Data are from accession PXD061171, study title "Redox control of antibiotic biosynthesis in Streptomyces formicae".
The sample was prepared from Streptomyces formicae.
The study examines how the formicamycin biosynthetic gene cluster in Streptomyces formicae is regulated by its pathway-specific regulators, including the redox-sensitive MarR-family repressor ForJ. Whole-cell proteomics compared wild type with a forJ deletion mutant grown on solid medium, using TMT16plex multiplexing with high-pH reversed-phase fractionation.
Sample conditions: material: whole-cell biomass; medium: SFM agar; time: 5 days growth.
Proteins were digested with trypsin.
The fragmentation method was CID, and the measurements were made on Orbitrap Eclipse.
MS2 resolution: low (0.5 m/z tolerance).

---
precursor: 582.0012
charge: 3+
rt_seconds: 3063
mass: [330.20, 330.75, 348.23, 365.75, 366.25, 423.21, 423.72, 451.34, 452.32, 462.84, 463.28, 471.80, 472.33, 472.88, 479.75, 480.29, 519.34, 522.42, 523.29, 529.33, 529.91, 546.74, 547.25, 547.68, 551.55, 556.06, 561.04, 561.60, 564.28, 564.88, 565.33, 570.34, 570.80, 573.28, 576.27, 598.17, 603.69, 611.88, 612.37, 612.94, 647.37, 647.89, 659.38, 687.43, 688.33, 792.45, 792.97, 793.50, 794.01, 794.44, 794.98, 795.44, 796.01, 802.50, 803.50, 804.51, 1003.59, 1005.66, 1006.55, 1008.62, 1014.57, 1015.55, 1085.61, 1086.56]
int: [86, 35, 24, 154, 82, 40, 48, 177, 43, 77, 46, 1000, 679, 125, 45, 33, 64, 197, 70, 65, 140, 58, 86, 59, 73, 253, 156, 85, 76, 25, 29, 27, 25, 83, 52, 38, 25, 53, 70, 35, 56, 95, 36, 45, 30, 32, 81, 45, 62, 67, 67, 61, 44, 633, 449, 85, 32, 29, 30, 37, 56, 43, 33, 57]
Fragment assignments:
471.80,y(6)^2
802.50,b(5)
556.06,y(8)-H2O^2
522.42,y(2)
451.34,y(1)
365.75,y(4)^2
330.20,y(3)^2
523.29,y(2)+i
529.33,y(7)^2
519.34,b(2)
647.37,b(10)^2
1014.57,b(7)
611.88,b(9)^2
687.43,b(4)
452.32,y(1)+i
1015.55,b(7)+i
1085.61,b(8)
564.88,y(8)^2
Top hit: (tmtpro)-TLPADPDAHAK(tmtpro), very strong
PTMs: a TMTpro tag on the N-terminus and a TMTpro tag on K11
Calculated mass: 1742.9812 Da
Error: +0.3 ppm
Matched intensity: 45%
Measured neutral mass: 1742.982 Da
Order taken from the database: T1-L2, P6-D7